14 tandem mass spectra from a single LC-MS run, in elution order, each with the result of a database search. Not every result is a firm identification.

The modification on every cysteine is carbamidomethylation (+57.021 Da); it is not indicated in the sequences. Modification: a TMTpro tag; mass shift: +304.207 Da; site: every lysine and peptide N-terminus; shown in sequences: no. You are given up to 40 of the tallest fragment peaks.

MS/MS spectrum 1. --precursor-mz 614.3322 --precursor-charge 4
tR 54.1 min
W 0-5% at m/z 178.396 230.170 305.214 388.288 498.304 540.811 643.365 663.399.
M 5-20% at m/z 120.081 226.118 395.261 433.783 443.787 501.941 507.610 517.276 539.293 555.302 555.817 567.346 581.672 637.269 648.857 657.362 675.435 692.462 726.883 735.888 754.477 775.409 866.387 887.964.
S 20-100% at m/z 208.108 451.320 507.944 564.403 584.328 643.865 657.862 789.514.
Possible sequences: {"EKEN(deam)GFS(ph)SPPQIK": "fairly high, 90%"}
Modified residues: deamidation on N4 and phosphorylation on S7
Residues whose order the peaks leave open: E1-K2, S7-S8
Peak identities:
y1 +K 451.320
y2 +I 564.403
y3 +Q 692.462
y4 +P 789.514
y4^2 395.261
y5^2 +P 443.787
b2^2 +EK 433.783
b3^2 +E 498.304
b4^2 +N(deam) 555.817
b5^2 +G 584.328
b6^2 +F 657.862
y3-17 675.435
b6-18^2 648.857
b8-98^2 735.888
int PQ 226.118
immonium F 120.081
intact tag 305.214

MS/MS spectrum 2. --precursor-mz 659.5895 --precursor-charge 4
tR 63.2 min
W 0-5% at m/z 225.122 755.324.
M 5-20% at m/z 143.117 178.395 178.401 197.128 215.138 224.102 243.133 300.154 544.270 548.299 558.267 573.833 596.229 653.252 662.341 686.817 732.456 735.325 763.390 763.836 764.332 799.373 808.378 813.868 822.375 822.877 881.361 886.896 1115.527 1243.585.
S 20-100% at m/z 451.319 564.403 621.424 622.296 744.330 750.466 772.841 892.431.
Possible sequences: {"NENTEGS(-h2o)PQEDGVELEGLK": "fairly high, 85%"}
Modified residues: dehydration on S7
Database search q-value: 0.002
Residues whose order the peaks leave open: N1-E2, G6-P8, E10-L15
Peak identities:
y1 +K 451.319
y2 +L 564.403
y3 +G 621.424
y4 +E 750.466
b2 +NE 548.299
b3 +N 662.341
b4 +T 763.390
b5 +E 892.431
b8 +GS(-h2o)P 1115.527
b9 +Q 1243.585
y4-18 732.456
int EL-28 215.138
int GS(-h2o)P 224.102
int EL-18 225.122
int EL 243.133
int LEG 300.154

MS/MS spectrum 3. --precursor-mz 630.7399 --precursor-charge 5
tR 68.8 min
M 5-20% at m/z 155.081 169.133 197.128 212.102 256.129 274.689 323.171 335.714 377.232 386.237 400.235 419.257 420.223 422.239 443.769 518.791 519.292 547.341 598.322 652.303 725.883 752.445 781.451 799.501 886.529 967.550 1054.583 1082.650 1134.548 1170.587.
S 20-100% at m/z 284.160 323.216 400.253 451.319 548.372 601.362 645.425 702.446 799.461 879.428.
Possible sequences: {"NLS(ph)PTPASPNQGPPPQVPVSPGPPK at M+1": "high, 98%"}
Modified residues: phosphorylation on S3
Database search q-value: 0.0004
Residues whose order the peaks leave open: L2-P13, P14-V17, P18-V19
Peak identities:
y1 +K 451.319
y2 +P 548.372
y2^2 274.689
y3 +P 645.425
y3^2 323.216
y4 +G 702.446
y5 +P 799.501
y5^2 400.253
y6 +S 886.529
y6^2 443.769
y8 +PV 1082.650
y12^2 752.445
b1 +N 419.257
b3-98 601.362
b5-98 799.461
b5-18 879.428
b7-98 967.550
b8-98 1054.583
b8-18 1134.548
int GP 155.081
int VP-28 169.133
int VP 197.128
int PN 212.102
int PAS 256.129
int PVS 284.160
int PPQ 323.171
int PPPQ 420.223
int PPQV 422.239
int PPPQV 519.292

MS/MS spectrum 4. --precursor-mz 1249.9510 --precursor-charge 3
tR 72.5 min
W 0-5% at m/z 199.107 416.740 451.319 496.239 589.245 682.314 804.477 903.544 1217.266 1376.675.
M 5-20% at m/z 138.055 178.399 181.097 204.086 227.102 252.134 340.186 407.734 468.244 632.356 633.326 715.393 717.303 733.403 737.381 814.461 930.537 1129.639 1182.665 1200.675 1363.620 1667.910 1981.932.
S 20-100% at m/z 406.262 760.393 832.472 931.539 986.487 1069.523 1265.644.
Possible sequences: {"TPETVVPTAPELQPSTSTDQPVT(ph)PEPTSQATR at M+1": "fairly high, 90%"}
Modified residues: phosphorylation on T23
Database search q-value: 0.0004
Residues whose order the peaks leave open: P2-E3, P7-T8, P10-Q13, P14-Q20, P21-T23, P24-E25, P26-R32
Peak identities:
y7 760.393
y9 +PE 986.487
y12 +PVT(ph) 1363.620
y12^2 682.314
b1 +T 406.262
b3 +PE 632.356
b4 +T 733.403
b5 +V 832.472
b6 +V 931.539
b8 +PT 1129.639
b9 +A 1200.675
b13 1667.910
y10-98 1069.523
y12-98 1265.644
y12-98^2 633.326
y19-98 1981.932
b4-18 715.393
b5-18 814.461
b9-18 1182.665
a5 804.477
a6 903.544
int PT-18 181.097
int PT 199.107
int PE 227.102
int PEL 340.186
int PELQ 468.244
int PTAPE 496.239
int PSTSTD 589.245

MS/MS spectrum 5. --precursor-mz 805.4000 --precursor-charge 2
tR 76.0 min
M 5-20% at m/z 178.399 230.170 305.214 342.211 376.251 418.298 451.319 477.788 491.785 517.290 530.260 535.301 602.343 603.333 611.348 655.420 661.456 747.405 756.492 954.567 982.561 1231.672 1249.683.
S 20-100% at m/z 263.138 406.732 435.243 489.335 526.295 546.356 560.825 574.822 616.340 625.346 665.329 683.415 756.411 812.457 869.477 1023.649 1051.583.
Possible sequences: {"LGAHEGLS(ph)PTPF": "high, 98%"}
Modified residues: phosphorylation on S8
Residues whose order the peaks leave open: G2-A3, S8-T10, P11-F12
Peak identities:
y2 +PF 263.138
b1 +L 418.298
b3 +GA 546.356
b4 +H 683.415
b5 +E 812.457
b6 +G 869.477
b6^2 435.243
b7 +L 982.561
b7^2 491.785
y5-98 530.260
b8-98 1051.583
b8-98^2 526.295
b9-98^2 574.822
b10-98 1249.683
b10-98^2 625.346
b10-18^2 665.329
a4 655.420
a7 954.567
p-98^2 756.411
intact tag 305.214

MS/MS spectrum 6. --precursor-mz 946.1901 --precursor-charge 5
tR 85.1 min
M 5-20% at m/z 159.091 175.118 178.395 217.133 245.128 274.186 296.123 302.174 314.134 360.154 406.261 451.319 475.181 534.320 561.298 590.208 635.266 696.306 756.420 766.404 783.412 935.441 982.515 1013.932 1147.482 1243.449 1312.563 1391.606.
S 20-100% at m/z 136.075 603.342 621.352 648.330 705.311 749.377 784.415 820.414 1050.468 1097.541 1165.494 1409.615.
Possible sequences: {"TQSYPTDWS(ph)DDESNNPFSSTDANGDSNPFDDDATSGTEVR at M+1": "very low, 35%", "TQSYPTDWSDDES(ph)NNPFSSTDANGDSNPFDDDATSGTEVR at M+1": "very low, 25%", "TQSYPTDWSDDESNNPFS(ph)STDANGDSNPFDDDATSGTEVR at M+1": "very low, 5%", "TQSYPTDWSDDESNNPFSS(ph)TDANGDSNPFDDDATSGTEVR at M+1": "very low, 5%"}
Peak identities for the first candidate:
y1 +R 175.118
y2 +V 274.186
y5 +GTE 561.298
y6 +S 648.330
y7 +T 749.377
y8 +A 820.414
y9 +D 935.441
y10 +D 1050.468
y11 +D 1165.494
y12 +F 1312.563
y13 +P 1409.615
y13^2 705.311
b1 +T 406.261
b2 +Q 534.320
b3 +S 621.352
b4 +Y 784.415
b6 +PT 982.515
b7 +D 1097.541
y11-18 1147.482
y13-18 1391.606
y13-18^2 696.306
b3-18 603.342
b4-18 766.404
a4 756.420
int PF-28 217.133
int PF 245.128
int PTD-18 296.123
int PTD 314.134
int PFD 360.154
int PFDD 475.181
int PFDDD 590.208
int PFSSTD 635.266
immonium Y 136.075
immonium W 159.091

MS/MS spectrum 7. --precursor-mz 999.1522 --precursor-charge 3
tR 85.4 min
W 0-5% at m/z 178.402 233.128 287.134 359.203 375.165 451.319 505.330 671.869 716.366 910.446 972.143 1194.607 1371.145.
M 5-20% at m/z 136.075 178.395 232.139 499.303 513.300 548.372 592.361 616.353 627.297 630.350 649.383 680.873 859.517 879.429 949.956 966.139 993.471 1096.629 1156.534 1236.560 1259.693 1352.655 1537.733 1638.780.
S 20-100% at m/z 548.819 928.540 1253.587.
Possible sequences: {"SISGPLS(ph)PAYTGQVPYNYNQLEGR": "high, 99%"}
Modified residues: phosphorylation on S7
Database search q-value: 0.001
Residues whose order the peaks leave open: S1-I2, P5-L6, S7-A9, G12-Q13, N19-E22, G23-R24
Peak identities:
y2 +GR 232.139
y6 716.366
y7 +Y 879.429
y8 +N 993.471
y9 +Y 1156.534
y10 +P 1253.587
y10^2 627.297
y11 +V 1352.655
y13 +GQ 1537.733
y14 +T 1638.780
b2 +SI 505.330
b3 +S 592.361
b4 +G 649.383
b6 +PL 859.517
b9 +S(ph)PA 1194.607
y10-17 1236.560
b7-98 928.540
b9-98 1096.629
b10-98 1259.693
int TGQ 287.134
int PYN 375.165
immonium Y 136.075

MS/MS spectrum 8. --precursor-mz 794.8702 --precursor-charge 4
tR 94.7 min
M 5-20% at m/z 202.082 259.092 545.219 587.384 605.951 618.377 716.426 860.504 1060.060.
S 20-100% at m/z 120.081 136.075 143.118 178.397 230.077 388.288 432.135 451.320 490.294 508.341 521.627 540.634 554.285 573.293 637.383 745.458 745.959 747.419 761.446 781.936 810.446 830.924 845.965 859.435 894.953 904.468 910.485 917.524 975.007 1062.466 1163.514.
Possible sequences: {"IAEEIGIEGS(ph)DDDALVTGEQDEELSR at M+2": "low, 55%"}
Peak identities:
y9 1062.466
y10 +T 1163.514
b3 +IAE 618.377
b4 +E 747.419
b5 +I 860.504
b6 +G 917.524

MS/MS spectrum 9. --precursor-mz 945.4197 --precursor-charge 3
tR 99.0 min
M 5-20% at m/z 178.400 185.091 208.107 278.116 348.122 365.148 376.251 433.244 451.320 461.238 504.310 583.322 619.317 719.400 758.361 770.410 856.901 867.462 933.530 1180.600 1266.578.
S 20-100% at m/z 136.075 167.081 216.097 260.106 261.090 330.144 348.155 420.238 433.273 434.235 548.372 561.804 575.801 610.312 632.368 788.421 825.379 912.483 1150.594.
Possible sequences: {"QAQSS(ph)PPWSYDQSYPSYLSQM": "fairly high, 90%"}
Modified residues: phosphorylation on S5
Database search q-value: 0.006
Residues whose order the peaks leave open: S5-W8, S9-Y14, P15-L18, Q20-M21
Peak identities:
y2 +QM 278.116
y3 +S 365.148
y7 825.379
b1 +Q 433.273
b2 +A 504.310
b3 +Q 632.368
b4 +S 719.400
b8 1266.578
y2-18 260.106
y2-17 261.090
y3-17 348.122
b5-98 788.421
int SYP-18 330.144
int SYP 348.155
int PSYL 461.238
immonium Y 136.075

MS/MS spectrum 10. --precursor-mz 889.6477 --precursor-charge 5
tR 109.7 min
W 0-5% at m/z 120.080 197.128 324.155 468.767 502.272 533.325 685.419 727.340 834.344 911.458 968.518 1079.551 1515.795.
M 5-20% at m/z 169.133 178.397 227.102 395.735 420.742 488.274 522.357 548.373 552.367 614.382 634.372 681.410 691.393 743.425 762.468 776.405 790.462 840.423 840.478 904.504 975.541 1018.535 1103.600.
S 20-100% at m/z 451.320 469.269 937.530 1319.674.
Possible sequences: {"DLTGVNAQSEPVASGWELASVNPEPVSS(ph)PTTPPEYK at M+2": "low, 45%", "DLTGVNAQSEPVASGWELASVNPEPVS(ph)SPTTPPEYK at M+2": "very low, 10%", "DLTGVNAQSEPVAS(ph)GWELASVNPEPVSSPTTPPEYK at M+2": "very low, 10%", "DLTGVNAQSEPVASGWELASVNPEPVSSPTT(ph)PPEYK at M+2": "very low, 10%"}
Peak identities for the first candidate:
y1 +K 451.320
y2 +Y 614.382
y3 +E 743.425
y4 +P 840.478
y4^2 420.742
y5 +P 937.530
y5^2 469.269
b2 +DL 533.325
b3 +T 634.372
b4 +G 691.393
b5 +V 790.462
b6 +N 904.504
b7 +A 975.541
b8 +Q 1103.600
b10 +SE 1319.674
b12 +PV 1515.795
a5 762.468
int PV-28 169.133
int PV 197.128
int EP 227.102
int PEP 324.155

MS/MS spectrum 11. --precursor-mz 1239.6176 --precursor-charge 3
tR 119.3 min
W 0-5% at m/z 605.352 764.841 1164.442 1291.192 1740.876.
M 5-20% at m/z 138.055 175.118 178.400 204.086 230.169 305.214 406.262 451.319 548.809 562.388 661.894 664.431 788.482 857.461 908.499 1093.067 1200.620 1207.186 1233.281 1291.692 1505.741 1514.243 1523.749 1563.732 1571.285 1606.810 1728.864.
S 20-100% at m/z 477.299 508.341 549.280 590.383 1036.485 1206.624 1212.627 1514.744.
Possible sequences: {"TALPTSGSSAGELELLAGEVPARS(ph)PGAFDMSGVR at M+2": "very low, 20%", "TALPTS(ph)GSSAGELELLAGEVPARSPGAFDMSGVR at M+2": "very low, 20%", "TALPTSGS(ph)SAGELELLAGEVPARSPGAFDMSGVR at M+2": "very low, 10%", "TALPTSGSS(ph)AGELELLAGEVPARSPGAFDMSGVR at M+2": "very low, 5%"}
Peak identities for the first candidate:
y1 +R 175.118
y5 549.280
y10 1036.485
b1 +T 406.262
b2 +A 477.299
b3 +L 590.383
b5 +PT 788.482
y31-98^2 1514.243
b24-98^2 1291.192
a3 562.388
p-17^3 1233.281
intact tag 305.214
b24-98^2 iso1 1291.692
y31-98^2 iso1 1514.744

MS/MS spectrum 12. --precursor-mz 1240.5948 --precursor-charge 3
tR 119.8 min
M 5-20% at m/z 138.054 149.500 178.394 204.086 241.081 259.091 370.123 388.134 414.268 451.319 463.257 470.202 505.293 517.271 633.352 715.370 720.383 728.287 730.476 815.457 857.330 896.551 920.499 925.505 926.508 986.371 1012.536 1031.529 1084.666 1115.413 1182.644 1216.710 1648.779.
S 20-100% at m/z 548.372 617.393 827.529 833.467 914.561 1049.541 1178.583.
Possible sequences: {"AEQSISEEPGWEEEEEELMGISPIS(ph)PK at M+1": "high, 99%"}
Modified residues: phosphorylation on S25
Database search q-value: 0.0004
Residues whose order the peaks leave open: A1-E2, P9-M19, G20-I21, P23-I24
Peak identities:
y1 +K 451.319
y2 +P 548.372
y3 +S(ph) 715.370
y5 +PI 925.505
y5^2 463.257
y6 +S 1012.536
y8 +GI 1182.644
b2 +AE 505.293
b3 +Q 633.352
b4 +S 720.383
b5 +I 833.467
b6 +S 920.499
b7 +E 1049.541
b8 +E 1178.583
y3-98 617.393
y4-98 730.476
y5-98 827.529
y5-98^2 414.268
y6-98 914.561
y8-98 1084.666
b5-18 815.457
b7-18 1031.529
int EE-18 241.081
int EE 259.091
int EEE-18 370.123
int EEE 388.134
int EPGW 470.202
int PGWEEE 728.287
y5 iso1 926.508

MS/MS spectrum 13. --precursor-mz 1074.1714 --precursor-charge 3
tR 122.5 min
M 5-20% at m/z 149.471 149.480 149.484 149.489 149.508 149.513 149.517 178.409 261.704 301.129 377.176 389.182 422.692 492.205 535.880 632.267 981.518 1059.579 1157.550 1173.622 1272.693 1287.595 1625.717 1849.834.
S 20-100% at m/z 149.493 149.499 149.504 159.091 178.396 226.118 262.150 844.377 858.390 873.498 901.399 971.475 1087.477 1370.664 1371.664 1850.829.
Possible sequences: {"GSS(ph)ELLWGGVPQYSSSLWGPPSADDSR at M+1": "low, 50%", "GS(ph)SELLWGGVPQYSSSLWGPPSADDSR at M+1": "low, 40%"}
Peak identities for the first candidate:
y2 +SR 262.150
y3 +D 377.176
y4 +D 492.205
y8 844.377
y8^2 422.692
y9 +G 901.399
y10 +W 1087.477
y12 +SL 1287.595
y17 1849.834
b5 858.390
b6 +L 971.475
b7 +W 1157.550
b10 +GGV 1370.664
y6-18 632.267
b6-98 873.498
b7-98 1059.579
b9-98 1173.622
b10-98 1272.693
int PQ 226.118
int WGG 301.129
int PQY 389.182
immonium W 159.091
b10 iso1 1371.664
y17 iso1 1850.829

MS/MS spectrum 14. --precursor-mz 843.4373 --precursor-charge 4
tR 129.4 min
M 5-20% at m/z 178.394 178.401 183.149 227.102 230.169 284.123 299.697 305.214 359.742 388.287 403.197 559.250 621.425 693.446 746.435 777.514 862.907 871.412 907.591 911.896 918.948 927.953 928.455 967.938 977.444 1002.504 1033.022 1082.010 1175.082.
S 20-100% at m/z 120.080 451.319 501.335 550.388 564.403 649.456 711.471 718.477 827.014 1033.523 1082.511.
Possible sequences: {"EGLAES(ph)EPMICHTLPLPEGFQVVK at M+1": "fairly high, 85%", "EGLAESEPMICHT(ph)LPLPEGFQVVK at M+1": "very low, 5%"}
Modified residues: phosphorylation on S6
Residues whose order the peaks leave open: E1-L16, P17-F20
Peak identities for the first candidate:
y1 +K 451.319
y2 +V 550.388
y3 +V 649.456
y4 +Q 777.514
b16^2 1082.010
b7-98 1002.504
b13-98^2 871.412
b14-98^2 927.953
b14-18^2 967.938
b16-98^2 1033.022
int PEG 284.123
int PEGFQ 559.250
immonium F 120.080
intact tag 305.214
b14-98^2 iso1 928.455
b16-98^2 iso1 1033.523
b16^2 iso1 1082.511

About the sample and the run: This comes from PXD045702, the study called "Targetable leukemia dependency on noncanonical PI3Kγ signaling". The sample under study is from Homo sapiens. The study examines the dependency of acute leukemia cells on noncanonical PI3Kγ signaling, including PAK1 as a substrate, and the effects of the PI3Kγ inhibitor eganelisib. These runs are two injections of one TMTpro-18plex multiplexed phosphopeptide-enriched sample, so the conditions are mixed within each run. Urea lysis, reduction/alkylation, LysC/trypsin digestion, TMTpro-18plex labelling, Fe-NTA phosphopeptide enrichment (mini-phos), StageTip desalting; nanoLC on Accucore C18 column, Orbitrap Fusion Lumos with FAIMSpro, high-resolution MS2. Recorded for this sample: extract: phosphopeptide enrichment (Fe-NTA). Cleaved with trypsin. Instrument: Orbitrap Fusion Lumos (fragmentation by HCD).